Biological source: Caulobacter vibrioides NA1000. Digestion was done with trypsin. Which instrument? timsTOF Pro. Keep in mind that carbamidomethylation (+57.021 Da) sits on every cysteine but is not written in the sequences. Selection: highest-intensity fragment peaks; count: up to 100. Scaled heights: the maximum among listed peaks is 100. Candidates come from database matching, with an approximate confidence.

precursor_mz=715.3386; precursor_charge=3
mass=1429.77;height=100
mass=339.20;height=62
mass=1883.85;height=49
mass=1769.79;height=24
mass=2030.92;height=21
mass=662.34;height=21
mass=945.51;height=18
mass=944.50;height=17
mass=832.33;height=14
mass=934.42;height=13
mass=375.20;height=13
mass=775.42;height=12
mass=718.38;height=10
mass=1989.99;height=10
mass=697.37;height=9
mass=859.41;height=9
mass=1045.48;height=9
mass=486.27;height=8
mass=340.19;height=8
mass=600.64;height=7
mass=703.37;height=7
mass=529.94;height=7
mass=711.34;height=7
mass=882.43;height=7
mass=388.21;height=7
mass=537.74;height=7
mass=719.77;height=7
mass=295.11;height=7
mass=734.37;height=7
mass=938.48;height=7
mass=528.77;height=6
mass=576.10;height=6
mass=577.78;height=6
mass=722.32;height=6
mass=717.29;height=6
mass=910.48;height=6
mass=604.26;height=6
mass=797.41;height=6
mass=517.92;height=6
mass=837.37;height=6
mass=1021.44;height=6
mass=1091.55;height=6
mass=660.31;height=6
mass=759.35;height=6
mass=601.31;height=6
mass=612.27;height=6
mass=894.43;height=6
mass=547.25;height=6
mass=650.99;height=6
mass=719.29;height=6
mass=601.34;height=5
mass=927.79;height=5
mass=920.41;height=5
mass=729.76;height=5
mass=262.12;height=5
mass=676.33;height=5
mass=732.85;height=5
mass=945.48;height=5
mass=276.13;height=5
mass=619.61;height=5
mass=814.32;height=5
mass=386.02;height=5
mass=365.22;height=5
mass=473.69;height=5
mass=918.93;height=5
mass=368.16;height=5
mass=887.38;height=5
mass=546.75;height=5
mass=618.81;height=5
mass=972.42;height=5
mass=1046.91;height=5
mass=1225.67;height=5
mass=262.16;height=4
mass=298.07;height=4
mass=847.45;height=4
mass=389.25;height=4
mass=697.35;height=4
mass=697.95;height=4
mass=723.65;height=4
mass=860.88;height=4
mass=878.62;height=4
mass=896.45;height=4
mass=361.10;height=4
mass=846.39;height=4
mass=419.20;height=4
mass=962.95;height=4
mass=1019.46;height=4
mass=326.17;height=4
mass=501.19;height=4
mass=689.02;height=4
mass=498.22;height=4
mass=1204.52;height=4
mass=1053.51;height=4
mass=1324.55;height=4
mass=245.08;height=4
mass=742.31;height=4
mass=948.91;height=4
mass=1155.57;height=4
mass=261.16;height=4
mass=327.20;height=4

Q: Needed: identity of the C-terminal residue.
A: The residue is lysine (K).

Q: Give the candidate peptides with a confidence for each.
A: LFNPSHYMTDYLTDEAVK (99%)

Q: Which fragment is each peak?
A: 261.16 [b2], 375.20 [b3], 388.21 [y7^2], 537.74 [b9-17^2], 577.78 [y10^2], 662.34 [y6], 732.85 [b12-18^2], 775.42 [y7], 859.41 [b7], 938.48 [y8], 972.42 [b8-18], 1053.51 [y9], 1769.79 [y15], 1883.85 [y16], 2030.92 [y17]

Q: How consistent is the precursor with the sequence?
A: Since the calculated m/z is 715.3383, the error works out to +0.4 ppm.

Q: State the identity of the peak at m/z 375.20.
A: Identity of m/z 375.20: b3 - the first 3 residues (LFN), charge 1+.